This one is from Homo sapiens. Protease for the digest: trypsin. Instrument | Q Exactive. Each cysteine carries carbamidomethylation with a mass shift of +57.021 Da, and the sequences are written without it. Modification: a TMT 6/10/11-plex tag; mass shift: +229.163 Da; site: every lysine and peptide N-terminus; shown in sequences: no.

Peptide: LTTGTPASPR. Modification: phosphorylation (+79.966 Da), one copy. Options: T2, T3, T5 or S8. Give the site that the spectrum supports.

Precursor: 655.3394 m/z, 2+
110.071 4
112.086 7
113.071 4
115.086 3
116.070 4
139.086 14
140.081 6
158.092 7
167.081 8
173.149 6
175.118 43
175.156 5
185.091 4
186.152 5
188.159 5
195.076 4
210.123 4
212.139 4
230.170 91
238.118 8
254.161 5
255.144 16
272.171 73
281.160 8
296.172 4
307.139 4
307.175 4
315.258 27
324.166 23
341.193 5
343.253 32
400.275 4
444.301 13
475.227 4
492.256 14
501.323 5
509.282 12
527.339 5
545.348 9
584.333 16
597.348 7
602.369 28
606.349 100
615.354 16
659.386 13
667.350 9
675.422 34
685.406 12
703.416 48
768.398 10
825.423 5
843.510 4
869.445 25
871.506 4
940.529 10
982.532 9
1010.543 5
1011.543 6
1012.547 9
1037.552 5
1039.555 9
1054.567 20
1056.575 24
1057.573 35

Supporting ion data: b5 at 703.416 and b7 at 871.506. Fit: S8, not T5. The fragment evidence, b3 at 545.348, b4 at 602.369 and b5 at 703.416, agrees with S8 but not with T3. There is a fit between b2 at 444.301, b4 at 602.369 and b5 at 703.416 and S8, and none between b2 at 444.301, b4 at 602.369 and b5 at 703.416 and T2. S8 carries the modification: LTTGTPAS[+79.9663]PR.

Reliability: 99%
Assigned peaks: 175.118 y1; 272.171 y2; 343.253 b1; 444.301 b2; 545.348 b3; 602.369 b4; 703.416 b5; 871.506 b7; 158.092 y1-NH3; 254.161 y2-H2O; 255.144 y2-NH3; 341.193 y3-H3PO4; 509.282 y5-H3PO4; 667.350 y7-H3PO4; 768.398 y8-H3PO4; 869.445 y9-H3PO4; 527.339 b3-H2O; 685.406 b5-H2O; 940.529 b8-H3PO4; 315.258 a1; 675.422 a5; 843.510 a7; 606.349 precursor-H3PO4++; 112.086 immonium R-NH3; 230.170 intact tag